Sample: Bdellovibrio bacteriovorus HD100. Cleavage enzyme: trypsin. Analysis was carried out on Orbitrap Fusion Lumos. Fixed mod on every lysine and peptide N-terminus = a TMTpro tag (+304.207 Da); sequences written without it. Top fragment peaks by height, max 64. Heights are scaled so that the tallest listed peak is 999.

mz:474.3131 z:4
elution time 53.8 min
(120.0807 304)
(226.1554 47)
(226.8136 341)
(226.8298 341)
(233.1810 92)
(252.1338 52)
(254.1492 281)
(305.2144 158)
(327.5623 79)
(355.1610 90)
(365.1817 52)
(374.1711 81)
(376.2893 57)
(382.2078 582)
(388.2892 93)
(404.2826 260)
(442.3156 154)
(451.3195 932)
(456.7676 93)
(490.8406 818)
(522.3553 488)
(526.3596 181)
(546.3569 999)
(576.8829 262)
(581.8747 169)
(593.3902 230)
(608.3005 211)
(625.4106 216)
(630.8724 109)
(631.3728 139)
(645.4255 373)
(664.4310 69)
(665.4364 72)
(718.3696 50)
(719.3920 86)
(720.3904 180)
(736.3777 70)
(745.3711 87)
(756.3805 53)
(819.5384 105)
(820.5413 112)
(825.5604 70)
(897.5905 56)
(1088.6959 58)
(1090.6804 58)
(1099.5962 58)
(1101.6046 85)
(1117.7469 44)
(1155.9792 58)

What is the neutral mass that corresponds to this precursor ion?
First m/z − 1.00728, then × 4: 1893.223 Da.

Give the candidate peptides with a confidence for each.
VAAVPTAPKK
Confidence: firm

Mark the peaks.
| m/z | ion |
|---|---|
| 451.3195 | y1 |
| 442.3156 | y2^2 |
| 490.8406 | y3^2 |
| 327.5623 | y3^3 |
| 526.3596 | y4^2 |
| 576.8829 | y5^2 |
| 625.4106 | y6^2 |
| 404.2826 | b1 |
| 546.3569 | b3 |
| 645.4255 | b4 |
| 376.2893 | a1 |
| 305.2144 | cleaved tag |

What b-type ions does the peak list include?
b1, b3 and b4.

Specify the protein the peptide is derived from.
Putative exported protein (Bd3088, Q6MIR2), residues 192 to 201.